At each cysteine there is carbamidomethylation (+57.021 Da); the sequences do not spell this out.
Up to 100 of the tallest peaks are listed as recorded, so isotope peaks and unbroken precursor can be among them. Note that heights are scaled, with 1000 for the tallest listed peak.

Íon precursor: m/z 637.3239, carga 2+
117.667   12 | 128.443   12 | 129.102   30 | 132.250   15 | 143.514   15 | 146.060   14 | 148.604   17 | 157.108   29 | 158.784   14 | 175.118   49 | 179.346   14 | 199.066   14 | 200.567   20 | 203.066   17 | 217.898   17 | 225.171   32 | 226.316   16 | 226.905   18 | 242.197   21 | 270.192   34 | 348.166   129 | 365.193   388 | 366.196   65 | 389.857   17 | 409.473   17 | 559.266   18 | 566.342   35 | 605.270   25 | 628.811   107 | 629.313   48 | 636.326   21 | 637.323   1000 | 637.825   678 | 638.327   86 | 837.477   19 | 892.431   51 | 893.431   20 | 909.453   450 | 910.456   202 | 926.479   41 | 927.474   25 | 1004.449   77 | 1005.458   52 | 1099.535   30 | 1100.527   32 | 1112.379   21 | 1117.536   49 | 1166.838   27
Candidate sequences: {"RIPAQGGNDW(kyn)R": "good"}
PTMs: oxidation to kynurenine on W10 | Chemical formula: C53H84N20O17 | Precursor mass error: +0.7 ppm | Cleavages seen: 5 of 10 | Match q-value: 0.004 | Source protein: PKD domain containing protein (Fjoh_1410, A5FK25) | Taxon: Flavobacterium johnsoniae | Observed mass: 1272.633 Da | Order taken from the database: P3-Q5, G6-D9
Ions assigned: 157.108 y(1)-H2O; 175.118 y(1); 242.197 a(2); 270.192 b(2); 348.166 y(2)-NH3; 365.193 y(2); 366.196 y(2) iso1; 566.342 b(5); 628.811 precursor-NH3^2; 629.313 precursor-NH3^2 iso1; 637.323 precursor^2; 637.825 precursor^2 iso1; 638.327 precursor^2 iso2; 892.431 b(9)-NH3; 893.431 b(9)-NH3 iso1; 909.453 b(9); 910.456 b(9) iso1; 1004.449 y(9); 1005.458 y(9) iso1; 1099.535 b(10); 1117.536 y(10)

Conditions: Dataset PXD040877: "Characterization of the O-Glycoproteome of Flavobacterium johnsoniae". Sample source (organism): Flavobacterium johnsoniae UW101. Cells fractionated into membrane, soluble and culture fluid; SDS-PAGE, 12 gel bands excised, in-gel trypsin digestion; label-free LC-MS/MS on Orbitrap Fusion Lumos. Experimental condition: strain: UW101; extract: SDS-PAGE gel bands, trypsin digest. Proteolytic enzyme: trypsin. Data were collected on Orbitrap Fusion Lumos.